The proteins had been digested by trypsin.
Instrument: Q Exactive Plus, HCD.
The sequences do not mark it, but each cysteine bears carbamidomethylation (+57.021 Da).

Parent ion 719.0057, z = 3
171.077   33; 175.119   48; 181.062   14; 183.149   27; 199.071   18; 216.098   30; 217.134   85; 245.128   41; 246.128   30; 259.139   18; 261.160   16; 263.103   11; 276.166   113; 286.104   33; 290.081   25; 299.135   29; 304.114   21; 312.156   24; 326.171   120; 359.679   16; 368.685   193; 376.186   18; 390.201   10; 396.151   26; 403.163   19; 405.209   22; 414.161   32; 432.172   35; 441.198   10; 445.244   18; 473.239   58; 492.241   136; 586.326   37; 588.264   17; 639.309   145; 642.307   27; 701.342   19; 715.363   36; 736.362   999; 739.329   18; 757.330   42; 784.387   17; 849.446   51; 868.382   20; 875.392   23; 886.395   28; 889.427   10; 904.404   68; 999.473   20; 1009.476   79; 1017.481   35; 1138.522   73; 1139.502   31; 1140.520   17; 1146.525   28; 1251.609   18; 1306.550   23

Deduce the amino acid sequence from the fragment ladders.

The precursor, m/z 719.0057 with charge state 3+, has neutral mass 2153.995 Da.

y ions read from the C-terminal end; the starting point is water plus a proton (19.018):
y1 175.119: +156.101 = R
y2 276.166: +101.047 = T
y3 405.209: +129.043 = E
y4 492.241: +87.032 = S
y5 639.309: +147.068 = F
y6 736.362: +97.053 = P
y7 849.446: +113.084 = L/I
y8 1009.476: +160.030 = C(+57.02)
y9 1138.522: +129.046 = E
y10 1251.609: +113.087 = L/I
Going from the last y ion to the whole peptide (MH+): 903.39 = a stretch that the mass alone does not identify

Take a proton (1.007) as the start and read the b series from the N-terminus:
b 216.098: +215.091 = a gap that fits N + T, or Q + S (order open)
b 432.172: +216.074 = a gap that fits D + T, or E + S (order open)
b 642.307: +210.135 = a gap that fits L/I + P (order open)
b 757.330: +115.023 = D
b 904.404: +147.074 = F
b 1017.481: +113.077 = L/I
b 1146.525: +129.044 = E
b 1306.550: +160.025 = C(+57.02)

Result: [gap 215.091][gap 216.074][gap 210.135]DFLECLPFSETR, incomplete where a mass is shown. Any L could be I.

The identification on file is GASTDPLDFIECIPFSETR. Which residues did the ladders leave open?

GAS weighs 215.091, for the gap of 215.091.
TD weighs 216.075, for the gap of 216.074.
PL weighs 210.137, for the gap of 210.135.
The peptide's calculated mass is 2153.994 Da.

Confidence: confident
Peak identities: 175.119 y1 | 216.098 b3 | 217.134 PF-28 internal | 245.128 PF internal | 259.139 y2-17 | 261.160 FI internal | 263.103 DF internal | 276.166 y2 | 286.104 STD-18 internal | 290.081 EC internal | 299.135 b4-18 | 304.114 STD internal | 326.171 DPL internal | 359.679 y6-18(2+) | 368.685 y6(2+) | 376.186 LDF internal | 390.201 FIE internal | 403.163 IEC internal | 405.209 y3 | 414.161 b5-18 | 432.172 b5 | 441.198 DPLD internal | 445.244 IPFS internal | 473.239 PLDF internal | 492.241 y4 | 586.326 PLDFI internal | 639.309 y5 | 642.307 b7 | 715.363 PLDFIE internal | 736.362 y6 | 739.329 b8-18 | 757.330 b8 | 849.446 y7 | 886.395 b9-18 | 904.404 b9 | 999.473 b10-18 | 1009.476 y8 | 1017.481 b10 | 1138.522 y9 | 1146.525 b11 | 1251.609 y10 | 1306.550 b12